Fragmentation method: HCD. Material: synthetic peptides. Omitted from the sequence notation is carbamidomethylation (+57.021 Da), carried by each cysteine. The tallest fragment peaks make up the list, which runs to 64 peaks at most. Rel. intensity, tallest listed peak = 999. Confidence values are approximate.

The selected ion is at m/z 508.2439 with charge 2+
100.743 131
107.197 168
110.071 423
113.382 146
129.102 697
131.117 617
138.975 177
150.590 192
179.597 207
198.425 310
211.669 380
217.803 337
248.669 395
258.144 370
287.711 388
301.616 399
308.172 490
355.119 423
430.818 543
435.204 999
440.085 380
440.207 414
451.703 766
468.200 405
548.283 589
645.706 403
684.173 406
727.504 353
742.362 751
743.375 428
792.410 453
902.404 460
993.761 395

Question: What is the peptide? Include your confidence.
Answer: ICGHLCQK
Confidence: highly likely

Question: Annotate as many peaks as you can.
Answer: y(3) (435.204), y(4) (548.283), y(6) (742.362), y(7) (902.404), y(7)^2 (451.703), b(4) (468.200), y(1)-H2O (129.102), y(2)-NH3 (258.144), a(4) (440.207), internal-GHL (308.172), internal-CGH (355.119), imm. H (110.071)

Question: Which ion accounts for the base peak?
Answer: The ion y(3) accounts for m/z 435.204: the last 3 residues (CQK), charge 1+.

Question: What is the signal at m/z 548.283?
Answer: It is y(4) at m/z 548.283: the last 4 residues (LCQK), charge 1+.

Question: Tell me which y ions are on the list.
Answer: y3, y4, y6 and y7.

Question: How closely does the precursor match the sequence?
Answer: m/z calculated: 508.2442. Resulting error: -0.6 ppm.